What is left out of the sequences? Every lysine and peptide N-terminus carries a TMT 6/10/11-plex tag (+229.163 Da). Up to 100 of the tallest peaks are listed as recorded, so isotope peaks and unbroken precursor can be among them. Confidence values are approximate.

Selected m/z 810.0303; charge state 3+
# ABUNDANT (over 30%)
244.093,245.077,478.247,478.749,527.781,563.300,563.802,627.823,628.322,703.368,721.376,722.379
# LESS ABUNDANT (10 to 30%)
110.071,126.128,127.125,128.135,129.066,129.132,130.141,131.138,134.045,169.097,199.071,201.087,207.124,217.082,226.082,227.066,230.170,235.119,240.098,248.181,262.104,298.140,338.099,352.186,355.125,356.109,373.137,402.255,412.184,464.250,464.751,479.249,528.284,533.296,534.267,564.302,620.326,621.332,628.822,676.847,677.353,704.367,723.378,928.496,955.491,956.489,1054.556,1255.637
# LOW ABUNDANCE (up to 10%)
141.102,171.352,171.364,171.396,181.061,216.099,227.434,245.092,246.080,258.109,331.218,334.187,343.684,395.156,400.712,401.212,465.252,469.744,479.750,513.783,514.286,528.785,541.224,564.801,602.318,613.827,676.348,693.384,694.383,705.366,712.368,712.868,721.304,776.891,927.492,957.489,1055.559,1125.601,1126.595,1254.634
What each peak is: 110.071 = immonium H, 126.128 = tag reporter, 127.125 = tag reporter, 128.135 = tag reporter, 129.132 = tag reporter, 130.141 = tag reporter, 131.138 = tag reporter, 134.045 = y1, 141.102 = internal PA-28, 169.097 = internal PA, 201.087 = internal AE, 207.124 = internal PH-28, 230.170 = tag ion, 235.119 = internal PH, 240.098 = internal EQ-18, 244.093 = y2-18, 245.077 = y2-17, 246.080 = y2-17 13C, 258.109 = internal EQ, 262.104 = y2, 298.140 = internal AEP, 331.218 = b1, 334.187 = internal PHV, 373.137 = y3-18, 402.255 = b2, 412.184 = internal PAEN, 478.247 = b7^2+, 478.749 = b7^2+ 13C, 479.249 = b7^2+ 13C2, 479.750 = b7^2+ 13C3, 527.781 = b8^2+, 528.284 = b8^2+ 13C, 528.785 = b8^2+ 13C2, 533.296 = b3, 534.267 = internal PHVAE, 541.224 = internal PAENE, 563.300 = b9^2+, 563.802 = b9^2+ 13C, 564.302 = b9^2+ 13C2, 564.801 = b9^2+ 13C3, 602.318 = b4-18, 620.326 = b4, 621.332 = b4 13C, 627.823 = b10^2+, 628.322 = b10^2+ 13C, 628.822 = b10^2+ 13C2, 676.348 = b11^2+, 676.847 = b11^2+ 13C, 677.353 = b11^2+ 13C2, 693.384 = a5, 694.383 = a5 13C, 703.368 = b5-18, 704.367 = b5-18 13C, 705.366 = b5-18 13C2, 721.376 = b5, 722.379 = b5 13C, 723.378 = b5 13C2, 927.492 = a7, 955.491 = b7, 956.489 = b7 13C, 957.489 = b7 13C2, 1054.556 = b8, 1055.559 = b8 13C, 1125.601 = b9, 1126.595 = b9 13C, 1254.634 = b10
Sequence: TAMSTPHVAEPAENEQDEQD
Assignment confidence: 99%
Chemical formula: C96[13C]4H155N26[15N]O41S | Calculated mass: 2427.0699 Da | Intensity explained: 79% | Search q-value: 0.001 | Organism: Homo sapiens | Precursor neutral mass: 2427.069 Da

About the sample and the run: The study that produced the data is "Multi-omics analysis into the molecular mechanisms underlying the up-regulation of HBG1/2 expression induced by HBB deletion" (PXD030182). Sample organism: Homo sapiens. Conditions of this sample: strain: HUDEP2; material: cells; mixed conditions: wild type and HBB knockout. enzyme=trypsin. The spectra come from LTQ Orbitrap, and fragmentation was by HCD.